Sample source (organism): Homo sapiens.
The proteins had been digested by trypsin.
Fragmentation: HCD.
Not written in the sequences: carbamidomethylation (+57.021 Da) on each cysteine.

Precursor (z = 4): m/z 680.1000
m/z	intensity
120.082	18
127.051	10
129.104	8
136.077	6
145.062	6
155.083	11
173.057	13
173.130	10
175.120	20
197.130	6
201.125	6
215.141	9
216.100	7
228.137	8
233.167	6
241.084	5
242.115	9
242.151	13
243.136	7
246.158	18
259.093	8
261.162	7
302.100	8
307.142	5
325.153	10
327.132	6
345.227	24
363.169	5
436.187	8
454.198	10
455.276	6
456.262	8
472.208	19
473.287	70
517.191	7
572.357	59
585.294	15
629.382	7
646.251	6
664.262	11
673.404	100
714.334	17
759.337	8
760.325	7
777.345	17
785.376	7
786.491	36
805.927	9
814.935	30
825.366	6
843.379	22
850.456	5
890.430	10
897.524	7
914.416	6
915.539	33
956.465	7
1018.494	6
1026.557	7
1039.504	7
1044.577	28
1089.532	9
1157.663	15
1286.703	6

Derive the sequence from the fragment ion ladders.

The precursor is at m/z 680.1000, its charge is 4+, and its neutral mass is 2716.371 Da.

Here is the y series, read from the C-terminus and starting from water plus a proton (19.018):
y1 175.120: +156.102 = R
y2 246.158: +71.038 = A
y3 345.227: +99.069 = V
y4 473.287: +128.060 = Q
y5 572.357: +99.070 = V
y6 673.404: +101.047 = T
y7 786.491: +113.087 = L/I
y8 915.539: +129.048 = E
y9 1044.577: +129.038 = E
y10 1157.663: +113.086 = L/I
y11 1286.703: +129.040 = E
The gap from the last y ion to the whole peptide (MH+) is 1430.68, which corresponds to a gap of unknown composition

b series from the N-terminal end, starting value H+ (1.007):
b2 173.057: +172.050 = possibly D + G
b3 302.100: +129.043 = E
b5 517.191: +215.091 = possibly N + T, or Q + S
b6 664.262: +147.071 = F
b7 777.345: +113.083 = L/I
b8 890.430: +113.085 = L/I
b9 1018.494: +128.064 = Q
b10 1089.532: +71.038 = A

The complement of y 1286.703 lies 342.15 from b 1089.532: a gap of unknown composition

Together the steps give (172.050 Da)E(215.091 Da)FLLQA(342.15 Da)ELEELTVQVAR, with each open stretch written as its mass. I and L are not distinguished.

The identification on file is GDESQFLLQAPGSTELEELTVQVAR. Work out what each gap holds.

- GD: calculated 172.048, observed 172.050
- SQ: calculated 215.091, observed 215.091
- PGST: calculated 342.154, observed 342.15
Peptide mass: 2716.356 Da (calculated).

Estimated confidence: secure, 99%
Identified fragments: 120.082 [immonium F], 145.062 [a2], 155.083 [int(PG)], 173.057 [b2], 173.130 [int(TV-CO)], 175.120 [y1], 197.130 [int(LT-H2O)], 201.125 [int(TV)], 215.141 [int(LT)], 216.100 [int(SQ)], 228.137 [int(VQ)], 233.167 [int(FL-CO)], 241.084 [int(EE-H2O)], 242.115 [int(PGS)], 242.151 [int(LQ)], 243.136 [int(EL)], 246.158 [y2], 259.093 [int(EE)], 261.162 [int(FL)], 302.100 [b3], 345.227 [y3], 363.169 [int(SQF)], 455.276 [y4-H2O], 456.262 [y4-NH3], 472.208 [int(PGSTE)], 473.287 [y4], 517.191 [b5], 572.357 [y5], 585.294 [int(PGSTEL)], 646.251 [b6-H2O], 664.262 [b6], 673.404 [y6], 759.337 [b7-H2O], 760.325 [b7-NH3], 777.345 [b7], 786.491 [y7], 805.927 [y15-H2O 2+], 814.935 [y15 2+], 850.456 [y16 2+], 890.430 [b8], 897.524 [y8-H2O], 915.539 [y8], 1018.494 [b9], 1026.557 [y9-H2O], 1044.577 [y9], 1089.532 [b10], 1157.663 [y10], 1286.703 [y11]